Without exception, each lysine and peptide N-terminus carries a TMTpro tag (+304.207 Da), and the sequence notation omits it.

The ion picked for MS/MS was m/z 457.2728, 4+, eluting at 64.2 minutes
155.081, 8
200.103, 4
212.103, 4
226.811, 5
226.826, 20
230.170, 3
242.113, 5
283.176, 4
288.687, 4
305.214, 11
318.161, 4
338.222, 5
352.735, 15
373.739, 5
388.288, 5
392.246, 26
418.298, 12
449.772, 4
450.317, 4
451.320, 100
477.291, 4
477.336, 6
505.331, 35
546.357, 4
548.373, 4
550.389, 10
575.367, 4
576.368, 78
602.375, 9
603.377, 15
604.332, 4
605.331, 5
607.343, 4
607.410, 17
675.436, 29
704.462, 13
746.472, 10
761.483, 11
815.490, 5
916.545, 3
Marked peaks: y_1 +K at 451.320, y_2 +V at 550.389, y_3 +G at 607.410, y_4 +P at 704.462, y_4++ at 352.735, y_5 +G at 761.483, b_1 +S at 392.246, b_2 +I at 505.331, b_3 +A at 576.368, b_4 +V at 675.436, b_5 +A at 746.472, b_6-H2O at 815.490, b_7-H2O at 916.545, a_2 at 477.336, a_3 at 548.373, GP internal at 155.081, GPG internal at 212.103, whole tag at 305.214
Hits:
* SIAVASTMGPGVK (near certain)
Modifications: only the fixed ones; Elemental formula: C68[13C]14H142N16[15N]4O23S; Monoisotopic mass: 1825.0629 Da; Precursor error: -0.4 ppm; Matched intensity: 74%; Bond coverage: 10 of 12; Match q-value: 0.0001; Protein: Large ribosomal subunit protein uL1 (rplA, Q6MJ04); Stretches of unproven order: S6-M8

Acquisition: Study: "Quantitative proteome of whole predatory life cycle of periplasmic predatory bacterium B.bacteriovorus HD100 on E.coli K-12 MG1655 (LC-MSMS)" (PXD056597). This one is from Bdellovibrio bacteriovorus HD100. Experimental condition: strain: HD100 and K-12 MG1655; material: cell pellet; genotype: wild type; medium: Ca/HEPES buffer. The digesting enzyme was trypsin. Which instrument? Orbitrap Fusion Lumos.